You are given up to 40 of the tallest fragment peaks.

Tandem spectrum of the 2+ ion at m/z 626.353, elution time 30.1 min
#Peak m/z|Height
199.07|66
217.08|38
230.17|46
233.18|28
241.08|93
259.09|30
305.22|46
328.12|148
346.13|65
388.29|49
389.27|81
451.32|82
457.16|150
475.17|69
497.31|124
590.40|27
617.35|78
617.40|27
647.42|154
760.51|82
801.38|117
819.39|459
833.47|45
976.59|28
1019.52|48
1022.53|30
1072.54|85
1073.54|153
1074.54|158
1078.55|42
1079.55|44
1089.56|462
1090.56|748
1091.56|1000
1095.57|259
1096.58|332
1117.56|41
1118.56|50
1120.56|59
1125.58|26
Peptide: (ac)-SESELGRK(tmtpro)
Probability correct: 0.99
Modified residues: acetylation on the N-terminus and a TMTpro tag on K8; Calculated monoisotopic mass: 1250.6791 Da; Matched intensity: 24%; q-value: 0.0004; Order not fixed by the main ion series: S1-E2, L5-R7
Fragment ions: 241.08 b2-H2O | 259.09 b2 | 305.22 whole tag | 328.12 b3-H2O | 346.13 b3 | 389.27 y4++ | 451.32 y1 | 457.16 b4-H2O | 475.17 b4 | 497.31 y6++ | 590.40 y2-NH3 | 617.35 parent-H2O++ | 647.42 y3-NH3 | 760.51 y4-NH3 | 801.38 b7 | 976.59 y6-NH3

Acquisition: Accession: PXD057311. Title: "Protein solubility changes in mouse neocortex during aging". Organism of origin: Mus musculus. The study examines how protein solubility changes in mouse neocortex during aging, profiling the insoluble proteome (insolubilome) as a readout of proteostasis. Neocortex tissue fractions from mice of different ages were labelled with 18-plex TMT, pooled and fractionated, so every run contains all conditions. Recorded for this sample: run type: fraction series; material: neocortex; fraction: basic pH fraction 30. Proteolysis was carried out with trypsin. How were the spectra acquired? On Orbitrap Exploris 480, using HCD.